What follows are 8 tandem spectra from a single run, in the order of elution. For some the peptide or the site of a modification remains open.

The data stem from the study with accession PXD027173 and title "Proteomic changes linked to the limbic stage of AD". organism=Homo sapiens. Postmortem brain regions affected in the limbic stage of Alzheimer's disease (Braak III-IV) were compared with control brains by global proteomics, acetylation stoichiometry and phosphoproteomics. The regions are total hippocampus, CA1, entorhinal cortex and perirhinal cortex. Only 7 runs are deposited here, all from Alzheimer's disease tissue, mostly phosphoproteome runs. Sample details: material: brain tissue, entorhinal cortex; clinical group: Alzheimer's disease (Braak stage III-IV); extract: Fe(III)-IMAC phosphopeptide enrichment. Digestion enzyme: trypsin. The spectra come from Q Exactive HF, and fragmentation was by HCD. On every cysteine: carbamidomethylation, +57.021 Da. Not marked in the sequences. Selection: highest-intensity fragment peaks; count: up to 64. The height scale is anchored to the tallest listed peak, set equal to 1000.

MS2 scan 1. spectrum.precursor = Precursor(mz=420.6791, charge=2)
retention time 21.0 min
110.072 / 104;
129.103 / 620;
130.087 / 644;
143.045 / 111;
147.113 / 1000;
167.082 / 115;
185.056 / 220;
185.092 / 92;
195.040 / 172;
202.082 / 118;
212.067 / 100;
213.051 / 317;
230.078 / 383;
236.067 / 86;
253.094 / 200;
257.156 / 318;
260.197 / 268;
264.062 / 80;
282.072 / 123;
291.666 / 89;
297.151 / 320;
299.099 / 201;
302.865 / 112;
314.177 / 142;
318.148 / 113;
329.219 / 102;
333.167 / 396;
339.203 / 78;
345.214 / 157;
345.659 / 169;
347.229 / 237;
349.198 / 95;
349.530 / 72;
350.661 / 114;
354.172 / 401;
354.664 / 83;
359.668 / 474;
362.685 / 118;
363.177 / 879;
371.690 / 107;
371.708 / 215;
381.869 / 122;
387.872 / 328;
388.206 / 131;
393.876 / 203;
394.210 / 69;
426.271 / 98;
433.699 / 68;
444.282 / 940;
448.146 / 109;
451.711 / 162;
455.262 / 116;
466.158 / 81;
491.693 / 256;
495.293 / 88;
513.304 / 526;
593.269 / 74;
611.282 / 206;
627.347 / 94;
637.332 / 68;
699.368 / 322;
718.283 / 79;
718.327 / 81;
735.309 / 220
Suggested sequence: DNS[Phospho]PSLK
Probability correct: 99%
Lower-ranked matches: none close
Marked peaks:
110.072 / 104 [none];
129.103 / 620 [y1-H2O+];
130.087 / 644 [y1-NH3+];
143.045 / 111 [none];
147.113 / 1000 [y1+];
167.082 / 115 [int PS-H2O];
185.056 / 220 [none];
185.092 / 92 [int PS];
195.040 / 172 [none];
202.082 / 118 [a2+];
212.067 / 100 [b2-H2O+];
213.051 / 317 [b2-NH3+];
230.078 / 383 [b2+];
236.067 / 86 [none];
253.094 / 200 [none];
257.156 / 318 [y5-H3PO4++];
260.197 / 268 [y2+];
264.062 / 80 [none];
282.072 / 123 [none];
291.666 / 89 [none];
297.151 / 320 [none];
299.099 / 201 [b3-H3PO4+];
302.865 / 112 [none];
314.177 / 142 [y6-H3PO4++];
318.148 / 113 [none];
329.219 / 102 [y3-H2O+];
333.167 / 396 [none];
339.203 / 78 [none];
345.214 / 157 [none];
345.659 / 169 [none];
347.229 / 237 [y3+];
349.198 / 95 [none];
349.530 / 72 [none];
350.661 / 114 [none];
354.172 / 401 [none];
354.664 / 83 [none];
359.668 / 474 [none];
362.685 / 118 [none];
363.177 / 879 [none];
371.690 / 107 [precursor-H3PO4++];
371.708 / 215 [none];
381.869 / 122 [none];
387.872 / 328 [none];
388.206 / 131 [none];
393.876 / 203 [none];
394.210 / 69 [none];
426.271 / 98 [y4-H2O+];
433.699 / 68 [none];
444.282 / 940 [y4+];
448.146 / 109 [none];
451.711 / 162 [none];
455.262 / 116 [none];
466.158 / 81 [none];
491.693 / 256 [none];
495.293 / 88 [none];
513.304 / 526 [y5-H3PO4+];
593.269 / 74 [y5-H2O+];
611.282 / 206 [y5+];
627.347 / 94 [y6-H3PO4+];
637.332 / 68 [none];
699.368 / 322 [none];
718.283 / 79 [none];
718.327 / 81 [none];
735.309 / 220 [none]

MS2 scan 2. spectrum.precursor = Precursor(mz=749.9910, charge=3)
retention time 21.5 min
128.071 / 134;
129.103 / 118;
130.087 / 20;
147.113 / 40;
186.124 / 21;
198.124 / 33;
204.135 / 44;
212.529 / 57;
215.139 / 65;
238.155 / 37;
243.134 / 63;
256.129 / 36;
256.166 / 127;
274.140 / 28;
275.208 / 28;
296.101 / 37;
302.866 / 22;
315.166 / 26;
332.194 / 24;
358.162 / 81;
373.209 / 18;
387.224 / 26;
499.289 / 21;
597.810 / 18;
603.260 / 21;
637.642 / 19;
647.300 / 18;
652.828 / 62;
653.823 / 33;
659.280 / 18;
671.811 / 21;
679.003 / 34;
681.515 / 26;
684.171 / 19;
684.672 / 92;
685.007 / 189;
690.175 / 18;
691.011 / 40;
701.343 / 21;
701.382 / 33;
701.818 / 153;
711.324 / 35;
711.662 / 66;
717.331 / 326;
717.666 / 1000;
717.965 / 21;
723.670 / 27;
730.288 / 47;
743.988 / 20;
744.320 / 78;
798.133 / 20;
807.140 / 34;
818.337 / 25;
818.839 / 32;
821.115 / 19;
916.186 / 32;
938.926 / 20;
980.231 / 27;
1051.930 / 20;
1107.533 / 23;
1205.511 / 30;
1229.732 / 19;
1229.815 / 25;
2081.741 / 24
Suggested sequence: SSVLKS[Phospho]KEESHEQS[Phospho]AEQGK
Probability correct: 45%
Lower-ranked matches: SSVLKSKEES[Phospho]HEQS[Phospho]AEQGK (confidence 40%)
Marked peaks for the leading candidate:
128.071 / 134 [none];
129.103 / 118 [y1-H2O+];
130.087 / 20 [y1-NH3+];
147.113 / 40 [y1+];
186.124 / 21 [y2-H2O+];
198.124 / 33 [none];
204.135 / 44 [y2+];
212.529 / 57 [none];
215.139 / 65 [none];
238.155 / 37 [none];
243.134 / 63 [none];
256.129 / 36 [b3-H2O+];
256.166 / 127 [none];
274.140 / 28 [b3+];
275.208 / 28 [none];
296.101 / 37 [none];
302.866 / 22 [none];
315.166 / 26 [y3-NH3+];
332.194 / 24 [y3+];
358.162 / 81 [none];
373.209 / 18 [none];
387.224 / 26 [b4+];
499.289 / 21 [none];
597.810 / 18 [b11-H3PO4++];
603.260 / 21 [none];
637.642 / 19 [none];
647.300 / 18 [none];
652.828 / 62 [none];
653.823 / 33 [none];
659.280 / 18 [none];
671.811 / 21 [none];
679.003 / 34 [none];
681.515 / 26 [none];
684.171 / 19 [none];
684.672 / 92 [none];
685.007 / 189 [none];
690.175 / 18 [none];
691.011 / 40 [none];
701.343 / 21 [none];
701.382 / 33 [none];
701.818 / 153 [none];
711.324 / 35 [b12++];
711.662 / 66 [none];
717.331 / 326 [precursor-H3PO4+++];
717.666 / 1000 [none];
717.965 / 21 [none];
723.670 / 27 [none];
730.288 / 47 [none];
743.988 / 20 [precursor-H2O+++];
744.320 / 78 [precursor-NH3+++];
798.133 / 20 [none];
807.140 / 34 [none];
818.337 / 25 [y14-H3PO4++];
818.839 / 32 [y14-H3PO4++ iso1];
821.115 / 19 [none];
916.186 / 32 [none];
938.926 / 20 [y16-H3PO4++];
980.231 / 27 [none];
1051.930 / 20 [none];
1107.533 / 23 [none];
1205.511 / 30 [none];
1229.732 / 19 [none];
1229.815 / 25 [none];
2081.741 / 24 [none]

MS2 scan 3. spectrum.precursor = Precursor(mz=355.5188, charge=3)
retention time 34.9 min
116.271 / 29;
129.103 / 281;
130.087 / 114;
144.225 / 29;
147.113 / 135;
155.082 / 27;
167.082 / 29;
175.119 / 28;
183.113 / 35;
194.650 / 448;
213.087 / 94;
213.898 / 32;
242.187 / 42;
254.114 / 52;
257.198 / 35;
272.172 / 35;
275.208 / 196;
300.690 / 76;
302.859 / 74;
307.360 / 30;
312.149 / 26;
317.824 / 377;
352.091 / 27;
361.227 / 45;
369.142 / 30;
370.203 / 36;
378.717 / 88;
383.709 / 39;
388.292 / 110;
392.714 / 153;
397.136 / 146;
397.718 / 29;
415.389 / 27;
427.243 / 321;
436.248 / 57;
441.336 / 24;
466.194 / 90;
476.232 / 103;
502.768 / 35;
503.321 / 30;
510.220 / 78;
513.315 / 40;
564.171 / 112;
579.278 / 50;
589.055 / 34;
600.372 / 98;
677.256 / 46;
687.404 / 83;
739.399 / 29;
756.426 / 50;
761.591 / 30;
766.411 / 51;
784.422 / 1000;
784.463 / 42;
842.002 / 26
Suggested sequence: IPS[Phospho]SPDLKK
Probability correct: 95%
Lower-ranked matches: none close
Marked peaks:
116.271 / 29 [none];
129.103 / 281 [y1-H2O+];
130.087 / 114 [y1-NH3+];
144.225 / 29 [none];
147.113 / 135 [y1+];
155.082 / 27 [none];
167.082 / 29 [none];
175.119 / 28 [none];
183.113 / 35 [none];
194.650 / 448 [y3++];
213.087 / 94 [none];
213.898 / 32 [none];
242.187 / 42 [none];
254.114 / 52 [none];
257.198 / 35 [y2-H2O+];
272.172 / 35 [none];
275.208 / 196 [y2+];
300.690 / 76 [y5++];
302.859 / 74 [none];
307.360 / 30 [none];
312.149 / 26 [none];
317.824 / 377 [y8+++];
352.091 / 27 [int PS[Phospho]S];
361.227 / 45 [none];
369.142 / 30 [none];
370.203 / 36 [none];
378.717 / 88 [y7-H3PO4++];
383.709 / 39 [none];
388.292 / 110 [y3+];
392.714 / 153 [none];
397.136 / 146 [none];
397.718 / 29 [none];
415.389 / 27 [none];
427.243 / 321 [y8-H3PO4++];
436.248 / 57 [none];
441.336 / 24 [none];
466.194 / 90 [none];
476.232 / 103 [y8++];
502.768 / 35 [none];
503.321 / 30 [y4+];
510.220 / 78 [none];
513.315 / 40 [none];
564.171 / 112 [int PS[Phospho]SPD];
579.278 / 50 [b6-H3PO4+];
589.055 / 34 [none];
600.372 / 98 [y5+];
677.256 / 46 [b6+];
687.404 / 83 [y6+];
739.399 / 29 [none];
756.426 / 50 [y7-H3PO4+];
761.591 / 30 [none];
766.411 / 51 [none];
784.422 / 1000 [none];
784.463 / 42 [none];
842.002 / 26 [none]

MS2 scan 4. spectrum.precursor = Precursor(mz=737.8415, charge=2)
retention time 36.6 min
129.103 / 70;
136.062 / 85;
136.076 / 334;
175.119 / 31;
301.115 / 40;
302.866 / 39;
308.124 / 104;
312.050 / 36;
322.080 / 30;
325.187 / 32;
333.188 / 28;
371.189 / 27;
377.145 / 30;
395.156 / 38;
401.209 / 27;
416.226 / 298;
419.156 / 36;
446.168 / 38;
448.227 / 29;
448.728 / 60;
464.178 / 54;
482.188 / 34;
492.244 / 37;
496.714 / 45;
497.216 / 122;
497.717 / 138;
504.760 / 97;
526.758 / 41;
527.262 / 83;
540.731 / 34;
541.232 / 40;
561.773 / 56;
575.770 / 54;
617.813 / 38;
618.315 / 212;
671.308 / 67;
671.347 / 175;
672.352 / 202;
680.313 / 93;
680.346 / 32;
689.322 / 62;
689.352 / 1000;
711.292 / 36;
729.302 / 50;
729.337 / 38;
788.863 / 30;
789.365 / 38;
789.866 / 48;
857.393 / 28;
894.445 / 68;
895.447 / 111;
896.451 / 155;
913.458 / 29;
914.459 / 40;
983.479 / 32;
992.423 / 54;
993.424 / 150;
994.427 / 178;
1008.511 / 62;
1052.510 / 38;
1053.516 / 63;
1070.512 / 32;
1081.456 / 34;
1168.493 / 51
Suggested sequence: AALS[Phospho]PVQEHETGR
Probability correct: 90%
Lower-ranked matches: none close
Marked peaks:
129.103 / 70 [none];
136.062 / 85 [none];
136.076 / 334 [none];
175.119 / 31 [y1+];
301.115 / 40 [none];
302.866 / 39 [none];
308.124 / 104 [none];
312.050 / 36 [none];
322.080 / 30 [none];
325.187 / 32 [b4-H3PO4+];
333.188 / 28 [y3+];
371.189 / 27 [none];
377.145 / 30 [none];
395.156 / 38 [none];
401.209 / 27 [none];
416.226 / 298 [none];
419.156 / 36 [none];
446.168 / 38 [none];
448.227 / 29 [none];
448.728 / 60 [none];
464.178 / 54 [none];
482.188 / 34 [none];
492.244 / 37 [none];
496.714 / 45 [none];
497.216 / 122 [none];
497.717 / 138 [none];
504.760 / 97 [none];
526.758 / 41 [y9++];
527.262 / 83 [none];
540.731 / 34 [none];
541.232 / 40 [none];
561.773 / 56 [none];
575.770 / 54 [none];
617.813 / 38 [y11-H3PO4++];
618.315 / 212 [none];
671.308 / 67 [none];
671.347 / 175 [none];
672.352 / 202 [none];
680.313 / 93 [none];
680.346 / 32 [none];
689.322 / 62 [none];
689.352 / 1000 [none];
711.292 / 36 [y6-NH3+];
729.302 / 50 [none];
729.337 / 38 [precursor-NH3++];
788.863 / 30 [none];
789.365 / 38 [none];
789.866 / 48 [none];
857.393 / 28 [none];
894.445 / 68 [none];
895.447 / 111 [none];
896.451 / 155 [none];
913.458 / 29 [none];
914.459 / 40 [none];
983.479 / 32 [none];
992.423 / 54 [none];
993.424 / 150 [none];
994.427 / 178 [none];
1008.511 / 62 [none];
1052.510 / 38 [y9+];
1053.516 / 63 [none];
1070.512 / 32 [none];
1081.456 / 34 [none];
1168.493 / 51 [none]

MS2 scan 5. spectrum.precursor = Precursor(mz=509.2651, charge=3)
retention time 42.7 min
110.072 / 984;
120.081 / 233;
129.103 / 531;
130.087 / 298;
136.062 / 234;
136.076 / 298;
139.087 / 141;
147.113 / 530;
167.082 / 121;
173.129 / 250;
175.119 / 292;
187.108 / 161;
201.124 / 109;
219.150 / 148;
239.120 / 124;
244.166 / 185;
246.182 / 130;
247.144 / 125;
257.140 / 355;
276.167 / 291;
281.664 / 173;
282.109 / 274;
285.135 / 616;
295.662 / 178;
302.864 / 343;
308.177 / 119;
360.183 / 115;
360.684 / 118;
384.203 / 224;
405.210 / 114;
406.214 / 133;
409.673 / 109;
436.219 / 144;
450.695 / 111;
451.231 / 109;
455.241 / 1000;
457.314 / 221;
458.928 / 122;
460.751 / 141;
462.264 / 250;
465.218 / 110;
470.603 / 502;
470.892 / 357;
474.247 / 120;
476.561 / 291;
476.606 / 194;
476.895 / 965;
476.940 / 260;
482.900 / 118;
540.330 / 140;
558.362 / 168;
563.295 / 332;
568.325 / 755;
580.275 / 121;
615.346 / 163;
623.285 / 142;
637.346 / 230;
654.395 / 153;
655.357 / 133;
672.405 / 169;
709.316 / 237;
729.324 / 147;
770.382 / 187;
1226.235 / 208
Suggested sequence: HFVALSTNTT[Phospho]KVK
Probability correct: 95%
Lower-ranked matches: none close
Marked peaks:
110.072 / 984 [imm(H)];
120.081 / 233 [imm(F)];
129.103 / 531 [y1-H2O+];
130.087 / 298 [y1-NH3+];
136.062 / 234 [none];
136.076 / 298 [none];
139.087 / 141 [none];
147.113 / 530 [y1+];
167.082 / 121 [none];
173.129 / 250 [int LS-CO];
175.119 / 292 [none];
187.108 / 161 [none];
201.124 / 109 [int LS];
219.150 / 148 [int FV-CO];
239.120 / 124 [none];
244.166 / 185 [none];
246.182 / 130 [y2+];
247.144 / 125 [int FV];
257.140 / 355 [a2+];
276.167 / 291 [none];
281.664 / 173 [none];
282.109 / 274 [none];
285.135 / 616 [b2+];
295.662 / 178 [none];
302.864 / 343 [none];
308.177 / 119 [none];
360.183 / 115 [none];
360.684 / 118 [none];
384.203 / 224 [b3+];
405.210 / 114 [none];
406.214 / 133 [none];
409.673 / 109 [none];
436.219 / 144 [y7++];
450.695 / 111 [none];
451.231 / 109 [none];
455.241 / 1000 [b4+];
457.314 / 221 [y4-H3PO4+];
458.928 / 122 [none];
460.751 / 141 [none];
462.264 / 250 [none];
465.218 / 110 [none];
470.603 / 502 [none];
470.892 / 357 [none];
474.247 / 120 [none];
476.561 / 291 [none];
476.606 / 194 [precursor-H3PO4+++];
476.895 / 965 [none];
476.940 / 260 [precursor-H3PO4+++ iso1];
482.900 / 118 [none];
540.330 / 140 [a5+];
558.362 / 168 [y5-H3PO4+];
563.295 / 332 [none];
568.325 / 755 [b5+];
580.275 / 121 [none];
615.346 / 163 [none];
623.285 / 142 [none];
637.346 / 230 [b6-H2O+];
654.395 / 153 [none];
655.357 / 133 [b6+];
672.405 / 169 [y6-H3PO4+];
709.316 / 237 [none];
729.324 / 147 [none];
770.382 / 187 [y6+];
1226.235 / 208 [none]

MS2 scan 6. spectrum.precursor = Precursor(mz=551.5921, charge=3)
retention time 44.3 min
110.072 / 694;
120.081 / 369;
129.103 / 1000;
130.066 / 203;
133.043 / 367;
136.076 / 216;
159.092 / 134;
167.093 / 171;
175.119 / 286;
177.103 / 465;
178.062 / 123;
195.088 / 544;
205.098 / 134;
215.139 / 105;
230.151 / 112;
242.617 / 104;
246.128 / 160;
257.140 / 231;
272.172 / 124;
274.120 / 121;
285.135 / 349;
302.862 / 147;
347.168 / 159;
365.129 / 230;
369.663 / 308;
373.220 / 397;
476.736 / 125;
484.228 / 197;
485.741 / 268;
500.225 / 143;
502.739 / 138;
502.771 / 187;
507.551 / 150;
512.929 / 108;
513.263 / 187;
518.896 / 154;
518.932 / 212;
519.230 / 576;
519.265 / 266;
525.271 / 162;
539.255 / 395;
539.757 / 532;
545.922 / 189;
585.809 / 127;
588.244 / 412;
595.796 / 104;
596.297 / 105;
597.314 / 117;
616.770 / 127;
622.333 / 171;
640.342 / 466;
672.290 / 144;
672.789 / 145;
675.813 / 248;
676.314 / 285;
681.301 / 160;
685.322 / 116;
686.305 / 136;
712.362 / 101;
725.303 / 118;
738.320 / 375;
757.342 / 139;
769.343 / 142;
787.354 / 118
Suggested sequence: HFTNWTKPTS[Phospho]PTR
Probability correct: 95%
Lower-ranked matches: HFTNWTKPT[Phospho]SPTR (confidence 5%)
Marked peaks for the leading candidate:
110.072 / 694 [imm(H)];
120.081 / 369 [imm(F)];
129.103 / 1000 [none];
130.066 / 203 [none];
133.043 / 367 [none];
136.076 / 216 [none];
159.092 / 134 [imm(W)];
167.093 / 171 [none];
175.119 / 286 [y1+];
177.103 / 465 [none];
178.062 / 123 [none];
195.088 / 544 [none];
205.098 / 134 [none];
215.139 / 105 [none];
230.151 / 112 [none];
242.617 / 104 [none];
246.128 / 160 [none];
257.140 / 231 [a2+];
272.172 / 124 [none];
274.120 / 121 [none];
285.135 / 349 [b2+];
302.862 / 147 [none];
347.168 / 159 [none];
365.129 / 230 [none];
369.663 / 308 [y6++];
373.220 / 397 [y3+];
476.736 / 125 [none];
484.228 / 197 [none];
485.741 / 268 [none];
500.225 / 143 [b4+];
502.739 / 138 [none];
502.771 / 187 [none];
507.551 / 150 [none];
512.929 / 108 [none];
513.263 / 187 [none];
518.896 / 154 [none];
518.932 / 212 [precursor-H3PO4+++];
519.230 / 576 [none];
519.265 / 266 [precursor-H3PO4+++ iso1];
525.271 / 162 [none];
539.255 / 395 [none];
539.757 / 532 [none];
545.922 / 189 [none];
585.809 / 127 [none];
588.244 / 412 [none];
595.796 / 104 [none];
596.297 / 105 [none];
597.314 / 117 [none];
616.770 / 127 [none];
622.333 / 171 [none];
640.342 / 466 [y6-H3PO4+];
672.290 / 144 [none];
672.789 / 145 [none];
675.813 / 248 [y11-H2O++];
676.314 / 285 [y11-H2O++ iso1];
681.301 / 160 [none];
685.322 / 116 [none];
686.305 / 136 [b5+];
712.362 / 101 [none];
725.303 / 118 [none];
738.320 / 375 [y6+];
757.342 / 139 [none];
769.343 / 142 [b6-H2O+];
787.354 / 118 [b6+]

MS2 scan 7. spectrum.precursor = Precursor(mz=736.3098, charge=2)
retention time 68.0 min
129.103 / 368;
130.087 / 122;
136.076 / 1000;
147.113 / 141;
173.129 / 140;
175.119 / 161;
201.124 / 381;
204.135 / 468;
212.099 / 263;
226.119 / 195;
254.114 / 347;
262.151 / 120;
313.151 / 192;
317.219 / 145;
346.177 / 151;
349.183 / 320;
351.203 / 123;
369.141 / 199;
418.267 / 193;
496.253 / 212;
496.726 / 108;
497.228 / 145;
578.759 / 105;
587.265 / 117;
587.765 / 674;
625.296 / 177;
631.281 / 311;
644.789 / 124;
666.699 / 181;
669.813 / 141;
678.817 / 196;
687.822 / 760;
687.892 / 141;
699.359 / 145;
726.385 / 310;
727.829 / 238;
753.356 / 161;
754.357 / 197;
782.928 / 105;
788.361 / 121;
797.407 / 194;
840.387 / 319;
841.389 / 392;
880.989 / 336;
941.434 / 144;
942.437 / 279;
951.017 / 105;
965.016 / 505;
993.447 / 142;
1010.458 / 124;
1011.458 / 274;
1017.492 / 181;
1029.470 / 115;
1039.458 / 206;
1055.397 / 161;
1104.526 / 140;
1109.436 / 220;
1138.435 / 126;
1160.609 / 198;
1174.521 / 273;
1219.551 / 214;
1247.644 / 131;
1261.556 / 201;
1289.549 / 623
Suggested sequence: LSYS[Phospho]TSQEFSSR
Probability correct: 98%
Lower-ranked matches: none close
Marked peaks:
129.103 / 368 [none];
130.087 / 122 [none];
136.076 / 1000 [imm(Y)];
147.113 / 141 [none];
173.129 / 140 [a2+];
175.119 / 161 [y1+];
201.124 / 381 [b2+];
204.135 / 468 [none];
212.099 / 263 [none];
226.119 / 195 [none];
254.114 / 347 [none];
262.151 / 120 [y2+];
313.151 / 192 [none];
317.219 / 145 [none];
346.177 / 151 [b3-H2O+];
349.183 / 320 [y3+];
351.203 / 123 [none];
369.141 / 199 [none];
418.267 / 193 [none];
496.253 / 212 [y4+];
496.726 / 108 [none];
497.228 / 145 [none];
578.759 / 105 [none];
587.265 / 117 [y10-H3PO4++];
587.765 / 674 [none];
625.296 / 177 [y5+];
631.281 / 311 [none];
644.789 / 124 [none];
666.699 / 181 [none];
669.813 / 141 [none];
678.817 / 196 [none];
687.822 / 760 [none];
687.892 / 141 [none];
699.359 / 145 [none];
726.385 / 310 [none];
727.829 / 238 [none];
753.356 / 161 [y6+];
754.357 / 197 [none];
782.928 / 105 [none];
788.361 / 121 [none];
797.407 / 194 [none];
840.387 / 319 [y7+];
841.389 / 392 [none];
880.989 / 336 [none];
941.434 / 144 [y8+];
942.437 / 279 [none];
951.017 / 105 [none];
965.016 / 505 [none];
993.447 / 142 [none];
1010.458 / 124 [y9-H3PO4+];
1011.458 / 274 [none];
1017.492 / 181 [none];
1029.470 / 115 [none];
1039.458 / 206 [none];
1055.397 / 161 [none];
1104.526 / 140 [none];
1109.436 / 220 [none];
1138.435 / 126 [none];
1160.609 / 198 [none];
1174.521 / 273 [none];
1219.551 / 214 [none];
1247.644 / 131 [none];
1261.556 / 201 [none];
1289.549 / 623 [none]

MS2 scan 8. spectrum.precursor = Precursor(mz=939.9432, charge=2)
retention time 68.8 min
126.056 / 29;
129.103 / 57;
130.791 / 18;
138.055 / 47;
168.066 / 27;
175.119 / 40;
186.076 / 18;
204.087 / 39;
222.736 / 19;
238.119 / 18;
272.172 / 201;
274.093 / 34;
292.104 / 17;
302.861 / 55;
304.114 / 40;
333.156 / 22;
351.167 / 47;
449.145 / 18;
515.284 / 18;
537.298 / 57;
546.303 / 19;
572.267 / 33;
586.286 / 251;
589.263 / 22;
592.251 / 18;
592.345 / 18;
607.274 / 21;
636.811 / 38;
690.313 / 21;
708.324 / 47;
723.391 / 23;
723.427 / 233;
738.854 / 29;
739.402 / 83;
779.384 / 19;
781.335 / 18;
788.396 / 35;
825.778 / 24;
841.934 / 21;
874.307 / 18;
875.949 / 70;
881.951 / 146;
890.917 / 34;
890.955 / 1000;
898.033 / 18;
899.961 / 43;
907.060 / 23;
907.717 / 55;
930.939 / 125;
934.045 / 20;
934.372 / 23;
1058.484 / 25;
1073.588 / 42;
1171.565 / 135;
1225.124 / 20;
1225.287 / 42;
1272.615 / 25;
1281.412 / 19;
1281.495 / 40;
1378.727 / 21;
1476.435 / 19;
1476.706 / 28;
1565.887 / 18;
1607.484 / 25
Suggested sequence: STDVGFTPPSS[Phospho]PPTRPR
Probability correct: 80%
Lower-ranked matches: STDVGFTPPS[Phospho]SPPTRPR (confidence 10%)
Marked peaks for the leading candidate:
126.056 / 29 [none];
129.103 / 57 [none];
130.791 / 18 [none];
138.055 / 47 [none];
168.066 / 27 [none];
175.119 / 40 [y1+];
186.076 / 18 [none];
204.087 / 39 [none];
222.736 / 19 [none];
238.119 / 18 [none];
272.172 / 201 [y2+];
274.093 / 34 [none];
292.104 / 17 [none];
302.861 / 55 [none];
304.114 / 40 [b3+];
333.156 / 22 [none];
351.167 / 47 [none];
449.145 / 18 [int PPSS[Phospho]];
515.284 / 18 [none];
537.298 / 57 [y10-H3PO4++];
546.303 / 19 [none];
572.267 / 33 [none];
586.286 / 251 [y10++];
589.263 / 22 [b6-H2O+];
592.251 / 18 [none];
592.345 / 18 [none];
607.274 / 21 [b6+];
636.811 / 38 [y11++];
690.313 / 21 [b7-H2O+];
708.324 / 47 [b7+];
723.391 / 23 [none];
723.427 / 233 [y6+];
738.854 / 29 [y13++];
739.402 / 83 [y14-H3PO4++];
779.384 / 19 [y14-H2O++];
781.335 / 18 [none];
788.396 / 35 [y14++];
825.778 / 24 [none];
841.934 / 21 [none];
874.307 / 18 [none];
875.949 / 70 [none];
881.951 / 146 [none];
890.917 / 34 [none];
890.955 / 1000 [precursor-H3PO4++];
898.033 / 18 [none];
899.961 / 43 [none];
907.060 / 23 [none];
907.717 / 55 [none];
930.939 / 125 [precursor-H2O++];
934.045 / 20 [none];
934.372 / 23 [none];
1058.484 / 25 [b11-H3PO4+];
1073.588 / 42 [y10-H3PO4+];
1171.565 / 135 [y10+];
1225.124 / 20 [none];
1225.287 / 42 [none];
1272.615 / 25 [y11+];
1281.412 / 19 [none];
1281.495 / 40 [none];
1378.727 / 21 [y13-H3PO4+];
1476.435 / 19 [none];
1476.706 / 28 [y13+];
1565.887 / 18 [none];
1607.484 / 25 [none]